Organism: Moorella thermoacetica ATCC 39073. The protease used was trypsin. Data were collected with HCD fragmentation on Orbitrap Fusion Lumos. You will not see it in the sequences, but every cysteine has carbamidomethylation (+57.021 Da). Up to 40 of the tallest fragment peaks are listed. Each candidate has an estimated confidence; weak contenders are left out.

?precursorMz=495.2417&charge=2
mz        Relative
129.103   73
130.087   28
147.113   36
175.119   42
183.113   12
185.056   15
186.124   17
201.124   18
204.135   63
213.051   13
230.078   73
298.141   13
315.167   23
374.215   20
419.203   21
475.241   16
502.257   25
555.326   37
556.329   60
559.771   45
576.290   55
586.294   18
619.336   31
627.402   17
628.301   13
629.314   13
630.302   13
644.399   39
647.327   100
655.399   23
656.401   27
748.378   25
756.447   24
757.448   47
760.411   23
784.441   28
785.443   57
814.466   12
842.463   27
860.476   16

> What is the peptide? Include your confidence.
DNIATYHR (0.90)

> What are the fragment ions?
y1 (175.119); b2-NH3 (213.051); b2 (230.078); a3 (315.167); y3 (475.241); y4 (576.290); y5-H2O (629.314); y5-NH3 (630.302); y5 (647.327); y6 (760.411)

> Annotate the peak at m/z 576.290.
The ion at m/z 576.290 is y4, corresponding to the last 4 residues (TYHR), charge 1+.